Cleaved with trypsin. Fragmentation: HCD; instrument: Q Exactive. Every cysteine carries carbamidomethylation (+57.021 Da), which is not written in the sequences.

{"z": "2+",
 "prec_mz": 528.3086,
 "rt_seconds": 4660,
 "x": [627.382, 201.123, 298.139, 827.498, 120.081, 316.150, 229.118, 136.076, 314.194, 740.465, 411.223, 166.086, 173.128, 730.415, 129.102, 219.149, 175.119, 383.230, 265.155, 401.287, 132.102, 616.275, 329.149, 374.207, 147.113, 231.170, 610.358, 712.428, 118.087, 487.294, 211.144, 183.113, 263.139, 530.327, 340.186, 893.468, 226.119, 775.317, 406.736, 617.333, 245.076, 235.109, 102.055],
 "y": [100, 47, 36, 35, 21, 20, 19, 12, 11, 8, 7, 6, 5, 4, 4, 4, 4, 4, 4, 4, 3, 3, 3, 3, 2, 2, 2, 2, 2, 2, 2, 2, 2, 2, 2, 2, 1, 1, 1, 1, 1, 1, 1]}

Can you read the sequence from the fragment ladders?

Converting the precursor at m/z 528.3086 (2+) to neutral mass gives 1054.603 Da.

From a start of water plus a proton (19.018), the y ions read from the C-terminal end:
y1 175.119: +156.101 = R
y3 401.287: +226.168 = tentatively L/I + L/I
y4 530.327: +129.040 = E
y5 627.382: +97.055 = P
y6 740.465: +113.083 = L/I
y7 827.498: +87.033 = S
End of the y ladder to MH+: 228.11 = a gap that fits D + L/I, or E + V, or M + P (order open)

Here is the b series, read from the N-terminus and starting from a proton (1.007):
b2 229.118: +228.111 = a gap that fits D + L/I, or E + V, or M + P (order open)
b3 316.150: +87.032 = S

The steps fix <228.111>SLPE<226.168>R, where a mass stands for residues that they leave open. Any L could be I.

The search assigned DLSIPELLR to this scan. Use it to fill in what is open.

228.111: DL, 228.111 by calculation
226.168: LL, 226.168 by calculation
Total: 1054.602 Da calculated, 1054.603 Da from the precursor.

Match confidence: 99%
Ions assigned:
mz,ion
175.12,y1
401.29,y3
530.33,y4
627.38,y5
314.19,y5++
740.47,y6
827.50,y7
229.12,b2
316.15,b3
610.36,y5-NH3
298.14,b3-H2O
411.22,b4-H2O
201.12,a2
211.14,internal IP
340.19,internal IPE
102.06,Imm-E